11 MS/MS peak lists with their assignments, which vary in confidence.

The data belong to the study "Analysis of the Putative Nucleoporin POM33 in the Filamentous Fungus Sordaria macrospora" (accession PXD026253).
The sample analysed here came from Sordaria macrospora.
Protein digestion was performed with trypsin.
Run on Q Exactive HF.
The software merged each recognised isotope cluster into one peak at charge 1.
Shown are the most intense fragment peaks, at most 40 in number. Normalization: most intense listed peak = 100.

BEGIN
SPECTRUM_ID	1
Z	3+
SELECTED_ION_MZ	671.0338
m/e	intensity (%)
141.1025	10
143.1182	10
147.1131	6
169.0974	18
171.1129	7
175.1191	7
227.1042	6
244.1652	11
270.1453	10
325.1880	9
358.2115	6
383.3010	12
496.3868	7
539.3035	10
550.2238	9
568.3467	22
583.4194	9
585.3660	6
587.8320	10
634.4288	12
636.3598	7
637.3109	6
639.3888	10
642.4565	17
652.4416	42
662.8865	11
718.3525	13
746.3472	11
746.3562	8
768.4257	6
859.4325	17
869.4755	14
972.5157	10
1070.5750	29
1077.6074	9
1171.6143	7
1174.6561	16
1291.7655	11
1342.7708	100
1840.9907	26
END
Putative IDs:
1. VAPEEH(cam)PVLLTEAPINPK (0.15)
2. VAPE(cam)EHPVLLTEAPINPK (0.10)
3. VAPEE(cam)HPVLLTEAPINPK (0.10)
4. (cam)-VAPEEHPVLLTEAPINPK (0.10)
Too few site-determining ions to place the modification firmly.
Labelled peaks under the best match:
- a_2, 143.1182
- y_1, 147.1131
- b_2, 171.1129
- y_2, 244.1652
- internal PIN, 325.1880
- y_3, 358.2115
- internal PEEH(cam), 550.2238
- y_5, 568.3467
- y_6, 639.3888
- internal PEEH(cam)PV, 746.3472
- y_7, 768.4257
- y_8, 869.4755
- y_12, 1291.7655
- y_16, 1840.9907

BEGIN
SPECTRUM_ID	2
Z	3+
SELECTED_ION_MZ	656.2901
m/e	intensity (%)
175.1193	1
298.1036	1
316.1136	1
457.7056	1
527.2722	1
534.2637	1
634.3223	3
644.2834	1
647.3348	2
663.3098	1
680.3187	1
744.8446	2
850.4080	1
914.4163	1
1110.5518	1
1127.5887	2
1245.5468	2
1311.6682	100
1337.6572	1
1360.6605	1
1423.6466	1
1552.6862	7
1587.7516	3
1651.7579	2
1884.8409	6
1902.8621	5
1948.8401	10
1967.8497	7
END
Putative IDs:
1. EGEVEIGM(ox)GIHNEQGSSR and a sodium ion in place of a proton (+21.982 Da), position not fixed by the fragments (0.40)
Labelled peaks:
- y_1, 175.1193
- b_3-H2O, 298.1036
- b_3, 316.1136
- y_8^2, 457.7056
- y_5, 534.2637
- y_6, 663.3098
- y_8, 914.4163
- y_13-CH4SO, 1337.6572
- y_14, 1552.6862
- y_15-CH4SO, 1587.7516
- y_15, 1651.7579

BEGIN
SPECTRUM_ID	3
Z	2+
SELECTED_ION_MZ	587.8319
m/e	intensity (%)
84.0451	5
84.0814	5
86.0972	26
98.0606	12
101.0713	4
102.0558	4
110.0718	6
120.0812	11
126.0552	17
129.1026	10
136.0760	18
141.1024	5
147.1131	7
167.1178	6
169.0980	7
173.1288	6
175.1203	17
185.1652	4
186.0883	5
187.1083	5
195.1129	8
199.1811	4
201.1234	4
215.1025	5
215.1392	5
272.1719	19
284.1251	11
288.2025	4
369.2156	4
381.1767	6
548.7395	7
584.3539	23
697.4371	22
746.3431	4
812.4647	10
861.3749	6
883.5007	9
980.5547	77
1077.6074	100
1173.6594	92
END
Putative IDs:
1. PPPADLPLAQR (0.99)
Labelled peaks:
- Q-NH3 immonium, 84.0451
- L/I immonium, 86.0972
- Q immonium, 101.0713
- internal PA-CO, 141.1024
- a_2, 167.1178
- internal PA, 169.0980
- y_1, 175.1203
- b_2, 195.1129
- internal PAD, 284.1251
- internal PPAD, 381.1767
- y_5, 584.3539
- y_6, 697.4371
- y_7, 812.4647
- y_8, 883.5007
- y_9, 980.5547
- y_10, 1077.6074

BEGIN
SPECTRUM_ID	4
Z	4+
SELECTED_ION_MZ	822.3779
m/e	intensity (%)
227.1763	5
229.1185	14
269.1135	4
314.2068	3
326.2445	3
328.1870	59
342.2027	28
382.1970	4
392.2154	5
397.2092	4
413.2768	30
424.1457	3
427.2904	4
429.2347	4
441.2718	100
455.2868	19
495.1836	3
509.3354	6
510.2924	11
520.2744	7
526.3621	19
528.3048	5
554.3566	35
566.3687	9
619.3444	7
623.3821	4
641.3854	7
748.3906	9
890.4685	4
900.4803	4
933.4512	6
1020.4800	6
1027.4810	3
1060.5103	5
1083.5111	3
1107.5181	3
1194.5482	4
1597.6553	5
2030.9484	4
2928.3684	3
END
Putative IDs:
1. DIENQYETQITQIEHEVSSSGQEVQSSAK + a sodium ion in place of a proton (+21.982 Da) (site open) (0.40)
Labelled peaks:
- b_2, 229.1185
- y_4, 392.2154
- y_5, 520.2744
- y_6, 619.3444
- y_7, 748.3906
- y_9, 933.4512
- y_10, 1020.4800
- y_20^2, 1083.5111
- y_11, 1107.5181
- y_12, 1194.5482

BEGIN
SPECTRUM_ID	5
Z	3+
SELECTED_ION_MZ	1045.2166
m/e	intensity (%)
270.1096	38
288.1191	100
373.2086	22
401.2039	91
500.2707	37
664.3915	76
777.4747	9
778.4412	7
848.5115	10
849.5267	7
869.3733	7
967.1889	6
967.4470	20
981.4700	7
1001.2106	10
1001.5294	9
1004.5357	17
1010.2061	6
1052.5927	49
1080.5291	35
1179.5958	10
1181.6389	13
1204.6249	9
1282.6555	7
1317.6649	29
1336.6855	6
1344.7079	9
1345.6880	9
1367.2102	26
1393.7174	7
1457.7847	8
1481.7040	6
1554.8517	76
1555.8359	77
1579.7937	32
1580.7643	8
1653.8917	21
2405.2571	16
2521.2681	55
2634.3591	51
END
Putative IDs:
1. (fo)-TTGIVLDSGDGVTHVVPIYEGFALPHAIAR (0.35)
Labelled peaks:
- b_3-H2O, 270.1096
- b_3, 288.1191
- a_4, 373.2086
- b_4, 401.2039
- b_5, 500.2707
- y_6, 664.3915
- y_7, 777.4747
- y_8, 848.5115
- y_10, 1052.5927
- y_11, 1181.6389
- y_25^2, 1317.6649
- y_12, 1344.7079
- y_26^2, 1367.2102
- y_13, 1457.7847
- y_14, 1554.8517
- b_16, 1579.7937
- y_15, 1653.8917
- y_24, 2521.2681
- y_25, 2634.3591

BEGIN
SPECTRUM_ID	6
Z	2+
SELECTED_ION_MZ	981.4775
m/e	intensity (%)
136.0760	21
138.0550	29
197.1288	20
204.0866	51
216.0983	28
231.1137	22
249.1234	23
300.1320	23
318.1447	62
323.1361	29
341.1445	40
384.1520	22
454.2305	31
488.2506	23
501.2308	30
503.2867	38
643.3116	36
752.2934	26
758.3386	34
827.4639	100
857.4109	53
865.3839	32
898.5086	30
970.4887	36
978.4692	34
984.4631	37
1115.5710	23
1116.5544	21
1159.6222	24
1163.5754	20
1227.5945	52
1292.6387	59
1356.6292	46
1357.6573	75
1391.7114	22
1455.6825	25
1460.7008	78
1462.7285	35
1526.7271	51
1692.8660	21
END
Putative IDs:
1. FTSVAVEEQIVDSM(ox)VYK selected as M+1 (0.99)
Labelled peaks:
- Y immonium, 136.0760
- b_2-H2O, 231.1137
- b_2, 249.1234
- b_3-H2O, 318.1447
- b_5-H2O, 488.2506
- y_5, 643.3116
- y_6, 758.3386
- y_7, 857.4109
- y_8, 970.4887
- y_10, 1227.5945
- y_11-CH4SO, 1292.6387
- y_11, 1356.6292
- y_12-CH4SO, 1391.7114
- y_12, 1455.6825
- y_13, 1526.7271

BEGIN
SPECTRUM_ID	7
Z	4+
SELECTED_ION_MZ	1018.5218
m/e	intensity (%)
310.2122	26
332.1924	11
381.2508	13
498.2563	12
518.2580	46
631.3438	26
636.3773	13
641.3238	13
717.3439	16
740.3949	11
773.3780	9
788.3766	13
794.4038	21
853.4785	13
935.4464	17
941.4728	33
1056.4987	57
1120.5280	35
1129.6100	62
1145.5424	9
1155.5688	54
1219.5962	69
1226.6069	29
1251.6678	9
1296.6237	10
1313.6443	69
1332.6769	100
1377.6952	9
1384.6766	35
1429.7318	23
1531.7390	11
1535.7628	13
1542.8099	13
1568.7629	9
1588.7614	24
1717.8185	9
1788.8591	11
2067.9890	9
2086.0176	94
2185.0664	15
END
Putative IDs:
1. AGLSSSDVAFGQVLPIVASSVPSIAEGFASAVDFYLGEQGK (0.90)
Labelled peaks:
- internal VLP, 310.2122
- y_3, 332.1924
- internal PIVA, 381.2508
- internal PSIAE, 498.2563
- y_5, 518.2580
- y_6, 631.3438
- b_8, 717.3439
- b_9, 788.3766
- y_7, 794.4038
- b_10, 935.4464
- y_8, 941.4728
- y_9, 1056.4987
- b_12, 1120.5280
- y_10, 1155.5688
- b_13, 1219.5962
- y_11, 1226.6069
- y_12-NH3, 1296.6237
- y_12, 1313.6443
- b_14, 1332.6769
- y_13, 1384.6766
- b_15, 1429.7318
- y_14, 1531.7390
- b_16, 1542.8099
- y_15, 1588.7614
- y_16, 1717.8185
- y_17, 1788.8591
- y_20-H2O, 2067.9890
- y_20, 2086.0176
- y_21, 2185.0664

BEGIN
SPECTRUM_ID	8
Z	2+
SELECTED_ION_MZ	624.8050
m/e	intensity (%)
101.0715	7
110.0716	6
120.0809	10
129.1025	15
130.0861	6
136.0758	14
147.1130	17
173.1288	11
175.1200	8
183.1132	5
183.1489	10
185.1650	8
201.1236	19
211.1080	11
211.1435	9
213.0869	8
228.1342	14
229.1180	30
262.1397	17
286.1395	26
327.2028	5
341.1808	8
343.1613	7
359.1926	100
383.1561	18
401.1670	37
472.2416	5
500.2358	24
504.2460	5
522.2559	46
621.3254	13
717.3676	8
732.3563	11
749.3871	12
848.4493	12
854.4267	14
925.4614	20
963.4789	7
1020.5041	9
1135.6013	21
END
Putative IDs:
1. (fo)-SLGDVQVYPDK (0.85)
Labelled peaks:
- Q immonium, 101.0715
- y_1-H2O, 129.1025
- y_1-NH3, 130.0861
- Y immonium, 136.0758
- y_1, 147.1130
- a_2, 201.1236
- b_2-H2O, 211.1080
- internal PD, 213.0869
- internal VQ, 228.1342
- b_2, 229.1180
- y_2, 262.1397
- b_3, 286.1395
- internal VQV, 327.2028
- y_3-H2O, 341.1808
- internal DVQ, 343.1613
- y_3, 359.1926
- b_4-H2O, 383.1561
- b_4, 401.1670
- a_5, 472.2416
- b_5, 500.2358
- y_4-H2O, 504.2460
- y_4, 522.2559
- y_5, 621.3254
- y_6-NH3, 732.3563
- y_6, 749.3871
- y_7, 848.4493
- y_8, 963.4789
- y_9, 1020.5041

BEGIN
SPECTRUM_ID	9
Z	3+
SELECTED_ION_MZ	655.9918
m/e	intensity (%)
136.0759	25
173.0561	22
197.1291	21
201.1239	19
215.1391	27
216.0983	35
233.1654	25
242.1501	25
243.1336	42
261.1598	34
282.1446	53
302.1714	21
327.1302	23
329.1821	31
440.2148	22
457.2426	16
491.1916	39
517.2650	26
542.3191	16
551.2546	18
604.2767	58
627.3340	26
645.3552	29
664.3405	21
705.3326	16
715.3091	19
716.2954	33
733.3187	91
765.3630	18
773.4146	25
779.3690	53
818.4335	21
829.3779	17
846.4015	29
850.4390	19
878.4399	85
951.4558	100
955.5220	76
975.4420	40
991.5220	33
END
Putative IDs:
1. TM(ox)QNLEIELQSQLSM(cam)K (0.35)
Labelled peaks:
- internal LQS, 329.1821
- internal LQSQ, 457.2426
- b_4, 491.1916
- b_5, 604.2767
- b_6-H2O, 715.3091
- b_6-NH3, 716.2954
- b_6, 733.3187
- b_7-NH3, 829.3779
- b_7, 846.4015
- y_14-H2O^2, 850.4390
- y_7, 878.4399
- b_8, 975.4420
- y_8, 991.5220

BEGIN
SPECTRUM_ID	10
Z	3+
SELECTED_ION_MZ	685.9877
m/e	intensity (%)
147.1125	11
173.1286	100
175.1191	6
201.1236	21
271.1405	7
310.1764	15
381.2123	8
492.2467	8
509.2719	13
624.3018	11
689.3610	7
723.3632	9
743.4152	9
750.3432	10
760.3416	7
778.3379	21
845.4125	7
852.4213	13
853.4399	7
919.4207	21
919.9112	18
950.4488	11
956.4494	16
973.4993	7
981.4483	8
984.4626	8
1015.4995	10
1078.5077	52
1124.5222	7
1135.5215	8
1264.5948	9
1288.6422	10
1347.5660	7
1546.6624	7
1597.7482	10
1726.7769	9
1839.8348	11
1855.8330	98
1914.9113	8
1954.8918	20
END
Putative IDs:
1. TVEEDH(cam)PIPEEVDQAYK (0.35)
2. TVEED(cam)HPIPEEVDQAYK (0.20)
3. TVEE(cam)DHPIPEEVDQAYK (0.10)
4. TVE(cam)EDHPIPEEVDQAYK (0.10)
Too few site-determining ions to place the modification firmly.
Labelled peaks under the best match:
- y_1, 147.1125
- a_2, 173.1286
- b_2, 201.1236
- y_2, 310.1764
- y_3, 381.2123
- y_4-NH3, 492.2467
- y_4, 509.2719
- y_5, 624.3018
- y_6, 723.3632
- y_15-H2O^2, 919.4207
- y_15-NH3^2, 919.9112
- y_8, 981.4483
- y_9, 1078.5077
- y_11, 1288.6422
- y_13, 1597.7482
- y_14, 1726.7769
- y_15, 1855.8330
- y_16, 1954.8918

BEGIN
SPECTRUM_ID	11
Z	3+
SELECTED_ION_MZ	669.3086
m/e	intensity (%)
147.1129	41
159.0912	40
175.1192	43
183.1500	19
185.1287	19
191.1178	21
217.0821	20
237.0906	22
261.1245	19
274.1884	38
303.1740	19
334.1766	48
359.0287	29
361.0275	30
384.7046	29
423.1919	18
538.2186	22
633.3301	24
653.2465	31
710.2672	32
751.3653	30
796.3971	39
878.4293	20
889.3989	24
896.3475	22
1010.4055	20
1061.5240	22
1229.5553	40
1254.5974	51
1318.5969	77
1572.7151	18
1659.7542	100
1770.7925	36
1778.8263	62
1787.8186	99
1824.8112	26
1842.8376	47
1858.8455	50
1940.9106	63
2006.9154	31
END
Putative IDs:
1. YPIEHGVVTNWD(cam)DM(ox)EK (0.70)
Labelled peaks:
- y_1, 147.1129
- W immonium, 159.0912
- b_2, 261.1245
- y_3, 423.1919
- y_4, 538.2186
- y_5, 710.2672
- b_7, 796.3971
- y_6, 896.3475
- y_15-H2O, 1824.8112
- y_15, 1842.8376